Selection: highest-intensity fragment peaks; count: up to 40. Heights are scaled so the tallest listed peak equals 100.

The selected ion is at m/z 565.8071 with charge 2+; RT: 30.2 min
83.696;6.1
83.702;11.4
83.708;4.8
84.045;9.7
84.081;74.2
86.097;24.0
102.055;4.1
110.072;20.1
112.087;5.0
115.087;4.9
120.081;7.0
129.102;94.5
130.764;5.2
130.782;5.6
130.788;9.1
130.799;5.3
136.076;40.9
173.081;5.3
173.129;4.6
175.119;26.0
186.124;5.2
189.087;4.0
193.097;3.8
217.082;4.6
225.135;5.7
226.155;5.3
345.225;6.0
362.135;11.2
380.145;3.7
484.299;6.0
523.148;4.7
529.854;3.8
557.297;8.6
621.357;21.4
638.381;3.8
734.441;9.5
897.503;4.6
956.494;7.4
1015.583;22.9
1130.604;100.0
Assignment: DTYLHRVAR (confidence 0.99)
PTMs: none | Elemental formula: C49H79N17O14 | Calculated mass: 1129.5992 Da | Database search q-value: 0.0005 | Residues whose order the peaks leave open: H5-R6, V7-A8
Matched peaks:
175.119,y1
345.225,y3
638.381,y5
1015.583,y8
217.082,b2
380.145,b3
956.494,b8
484.299,y4-NH3
621.357,y5-NH3
734.441,y6-NH3
897.503,y7-NH3
362.135,b3-H2O
189.087,a2
557.297,p-NH3²⁺
1130.604,p
86.097,imm(L/I)
110.072,imm(H)
112.087,imm(R-NH3)
136.076,imm(Y)

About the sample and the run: The sample derives from Homo sapiens. Recorded for this sample: material: leukemic blasts; clinical group: acute myeloid leukemia; extract: MHC class I peptides. The analysis was done without digesting the sample with a protease. The experiment used Q Exactive HF as its mass spectrometer.